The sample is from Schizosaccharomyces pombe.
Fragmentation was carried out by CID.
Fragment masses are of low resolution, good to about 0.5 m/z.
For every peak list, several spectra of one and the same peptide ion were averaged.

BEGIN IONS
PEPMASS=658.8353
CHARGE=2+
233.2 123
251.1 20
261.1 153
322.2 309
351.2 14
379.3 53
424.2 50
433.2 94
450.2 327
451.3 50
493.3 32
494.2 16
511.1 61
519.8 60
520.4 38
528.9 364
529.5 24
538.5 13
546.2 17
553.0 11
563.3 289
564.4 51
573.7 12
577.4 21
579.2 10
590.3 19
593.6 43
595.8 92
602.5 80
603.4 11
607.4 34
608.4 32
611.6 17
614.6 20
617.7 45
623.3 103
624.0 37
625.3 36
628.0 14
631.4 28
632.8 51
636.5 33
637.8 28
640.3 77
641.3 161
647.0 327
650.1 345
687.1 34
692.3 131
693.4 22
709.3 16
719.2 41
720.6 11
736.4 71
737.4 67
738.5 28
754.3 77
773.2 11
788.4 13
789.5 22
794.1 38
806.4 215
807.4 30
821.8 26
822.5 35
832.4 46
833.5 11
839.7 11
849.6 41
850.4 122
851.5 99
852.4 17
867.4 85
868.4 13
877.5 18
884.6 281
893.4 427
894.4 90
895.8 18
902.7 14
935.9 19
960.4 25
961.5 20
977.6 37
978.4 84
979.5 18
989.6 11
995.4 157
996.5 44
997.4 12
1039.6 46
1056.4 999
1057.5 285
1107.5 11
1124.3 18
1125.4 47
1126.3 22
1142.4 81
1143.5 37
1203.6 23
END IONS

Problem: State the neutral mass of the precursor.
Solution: Subtract 1.00728 from the m/z and multiply the result by 2: 1315.656 Da.

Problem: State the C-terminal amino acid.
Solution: That is arginine (R).

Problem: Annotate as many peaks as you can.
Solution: 322.2 y(2), 450.2 y(3), 563.3 y(4), 692.3 y(5), 806.4 y(6), 893.4 y(7), 1056.4 y(8), 528.9 y(8)^2, 1203.6 y(9), 602.5 y(9)^2, 261.1 b(2), 424.2 b(3), 511.1 b(4), 625.3 b(5), 754.3 b(6), 867.4 b(7), 995.4 b(8), 1142.4 b(9), 433.2 y(3)-NH3, 493.3 b(4)-H2O, 850.4 b(7)-NH3, 978.4 b(8)-NH3, 1125.4 b(9)-NH3, 233.2 a(2), 650.1 precursor-H2O^2, 451.3 y(3) 13C, 564.4 y(4) 13C, 693.4 y(5) 13C, 807.4 y(6) 13C, 868.4 b(7) 13C, 894.4 y(7) 13C, 979.5 b(8)-NH3 13C, 996.5 b(8) 13C, 1057.5 y(8) 13C, 1126.3 b(9)-NH3 13C, 1143.5 b(9) 13C

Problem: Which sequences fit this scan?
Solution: IFYSNELQFR
Match confidence: secure

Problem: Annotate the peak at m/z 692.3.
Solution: It is y(5) at m/z 692.3: the last 5 residues (ELQFR), charge 1+.

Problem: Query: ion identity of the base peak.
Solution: m/z 1056.4 is y(8): the last 8 residues (YSNELQFR), charge 1+.

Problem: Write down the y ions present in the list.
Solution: y2, y3, y4, y5, y6, y7, y8 and y9.